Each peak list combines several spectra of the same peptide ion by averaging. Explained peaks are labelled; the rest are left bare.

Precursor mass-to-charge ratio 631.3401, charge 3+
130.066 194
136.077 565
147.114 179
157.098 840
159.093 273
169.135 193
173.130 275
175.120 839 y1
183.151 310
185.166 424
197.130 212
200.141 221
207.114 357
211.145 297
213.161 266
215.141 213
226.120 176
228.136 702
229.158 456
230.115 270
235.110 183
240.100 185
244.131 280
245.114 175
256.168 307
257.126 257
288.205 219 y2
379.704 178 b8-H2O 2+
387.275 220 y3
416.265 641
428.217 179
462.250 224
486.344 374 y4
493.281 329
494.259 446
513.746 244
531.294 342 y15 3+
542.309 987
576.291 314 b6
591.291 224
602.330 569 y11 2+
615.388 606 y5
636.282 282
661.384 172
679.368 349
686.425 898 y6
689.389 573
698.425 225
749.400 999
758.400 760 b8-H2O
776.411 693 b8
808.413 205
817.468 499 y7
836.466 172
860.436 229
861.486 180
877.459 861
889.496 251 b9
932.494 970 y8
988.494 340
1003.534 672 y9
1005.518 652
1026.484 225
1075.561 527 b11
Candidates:
  SRGFGALSLADMAEVVLR	0.99
PTMs: none
Formula: C82H138N24O25S
Monoisotopic mass: 1890.9986 Da
Cleavages seen: 13 of 17

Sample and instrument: Biological source: Escherichia coli. Peptide fragmentation: HCD.